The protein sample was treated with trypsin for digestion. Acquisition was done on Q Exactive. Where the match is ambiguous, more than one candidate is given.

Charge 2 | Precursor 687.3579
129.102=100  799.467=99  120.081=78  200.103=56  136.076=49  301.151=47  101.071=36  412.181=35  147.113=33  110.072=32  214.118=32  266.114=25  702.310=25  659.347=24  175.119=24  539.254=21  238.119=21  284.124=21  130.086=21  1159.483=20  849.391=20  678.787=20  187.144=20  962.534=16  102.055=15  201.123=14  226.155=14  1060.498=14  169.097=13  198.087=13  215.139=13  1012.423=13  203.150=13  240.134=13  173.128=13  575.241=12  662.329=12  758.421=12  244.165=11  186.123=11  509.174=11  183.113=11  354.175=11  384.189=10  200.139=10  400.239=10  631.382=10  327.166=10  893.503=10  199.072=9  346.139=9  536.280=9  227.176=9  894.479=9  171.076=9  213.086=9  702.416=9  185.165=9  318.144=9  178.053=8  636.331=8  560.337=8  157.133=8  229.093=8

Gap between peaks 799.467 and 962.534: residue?
Gap 163.067: tyrosine (Y), residue mass 163.063.

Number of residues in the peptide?
13 amino acid residues.

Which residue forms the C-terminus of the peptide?
It is lysine (K).

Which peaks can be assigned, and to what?
101.071 → Q immonium
129.102 → y1-H2O
130.086 → y1-NH3
136.076 → Y immonium
147.113 → y1
213.086 → b2
240.134 → PAA internal
266.114 → b3-H2O
284.124 → b3
301.151 → TAQ internal
354.175 → PAAN internal
384.189 → a4
400.239 → y8^2
412.181 → b4
560.337 → y5
575.241 → b5
631.382 → y6
702.416 → y7
799.467 → y8
962.534 → y9

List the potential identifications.
[Gln->pyro-Glu]-QTAQYPAANSLVK
How sure: 0.99